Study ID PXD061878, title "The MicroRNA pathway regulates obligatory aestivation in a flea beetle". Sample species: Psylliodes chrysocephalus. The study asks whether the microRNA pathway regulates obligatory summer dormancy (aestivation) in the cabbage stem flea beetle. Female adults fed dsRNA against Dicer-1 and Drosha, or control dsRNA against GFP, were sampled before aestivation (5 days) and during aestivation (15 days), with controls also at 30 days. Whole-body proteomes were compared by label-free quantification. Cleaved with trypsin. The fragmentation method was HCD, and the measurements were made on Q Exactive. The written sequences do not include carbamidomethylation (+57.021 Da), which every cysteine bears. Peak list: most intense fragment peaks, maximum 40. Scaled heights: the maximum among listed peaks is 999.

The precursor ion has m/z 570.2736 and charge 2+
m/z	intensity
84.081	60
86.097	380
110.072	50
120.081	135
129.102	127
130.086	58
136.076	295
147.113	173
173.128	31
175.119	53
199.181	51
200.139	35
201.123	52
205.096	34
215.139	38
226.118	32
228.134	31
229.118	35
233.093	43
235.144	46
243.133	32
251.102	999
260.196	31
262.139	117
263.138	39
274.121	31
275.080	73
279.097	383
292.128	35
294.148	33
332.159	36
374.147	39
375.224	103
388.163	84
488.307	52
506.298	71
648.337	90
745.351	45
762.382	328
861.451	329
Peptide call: N(+0.98)YVNCLLDK (prob. 98%)
Formula: C49H78N12O17S
Calculated monoisotopic mass: 1138.5329 Da
Error: -0.2 ppm
Explained intensity: 84%
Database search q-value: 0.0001
Organism: Psylliodes chrysocephalus
Residues the ladder does not order: N1-Y2
Peak annotations: 84.08 Imm-K-NH3; 86.10 Imm-L/I; 129.10 y1-H2O; 130.09 y1-NH3; 136.08 Imm-Y; 147.11 y1; 201.12 int(LD-CO); 229.12 int(LD); 235.14 int(YV-CO); 251.10 a2; 262.14 y2; 263.14 int(YV); 274.12 int(CL); 275.08 int(NC); 279.10 b2; 374.15 int(VNC); 375.22 y3; 388.16 int(NCL); 488.31 y4; 648.34 y5; 745.35 y6-NH3; 762.38 y6; 861.45 y7